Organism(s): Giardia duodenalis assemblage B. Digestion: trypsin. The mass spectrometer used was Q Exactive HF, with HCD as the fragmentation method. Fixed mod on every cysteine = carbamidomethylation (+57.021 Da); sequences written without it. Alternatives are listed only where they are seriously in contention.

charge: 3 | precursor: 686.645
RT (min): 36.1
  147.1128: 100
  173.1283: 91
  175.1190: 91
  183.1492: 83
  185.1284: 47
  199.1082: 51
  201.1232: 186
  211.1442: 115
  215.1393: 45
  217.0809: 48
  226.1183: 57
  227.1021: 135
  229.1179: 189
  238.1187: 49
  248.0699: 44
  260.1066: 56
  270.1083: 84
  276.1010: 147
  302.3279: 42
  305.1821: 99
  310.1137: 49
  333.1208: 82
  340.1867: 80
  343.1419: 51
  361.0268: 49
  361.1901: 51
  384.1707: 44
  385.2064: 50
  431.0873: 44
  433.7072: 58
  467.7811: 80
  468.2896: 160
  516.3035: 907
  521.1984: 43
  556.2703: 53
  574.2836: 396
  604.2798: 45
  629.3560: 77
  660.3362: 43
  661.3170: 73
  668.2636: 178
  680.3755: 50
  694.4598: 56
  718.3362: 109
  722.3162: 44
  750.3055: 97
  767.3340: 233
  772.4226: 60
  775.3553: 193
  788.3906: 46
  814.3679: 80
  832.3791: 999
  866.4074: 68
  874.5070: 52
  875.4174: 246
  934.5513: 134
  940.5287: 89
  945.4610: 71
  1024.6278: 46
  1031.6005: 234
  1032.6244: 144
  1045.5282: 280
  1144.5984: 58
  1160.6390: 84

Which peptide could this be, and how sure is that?
YDQNFVVCSIGGGSPGDSAK (99%)

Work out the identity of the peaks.
832.3791  y10
574.2836  y6
767.3340  b6
775.3553  y9
201.1232  y2-NH3
668.2636  b5
718.3362  y8
147.1128  y1
305.1821  y3
750.3055  b6-NH3
270.1083  internal-PGD
814.3679  y10-H2O
661.3170  y7
945.4610  y11
866.4074  b7
556.2703  y6-H2O
521.1984  b4
Probable co-eluting peptide: DLVGLSQEDLQR, 2+, precursor 686.86. Ions: y1 175.1190, b2 229.1179, b4 385.2064, y6 788.3906, y7 875.4174, y9 1045.5282, y10 1144.5984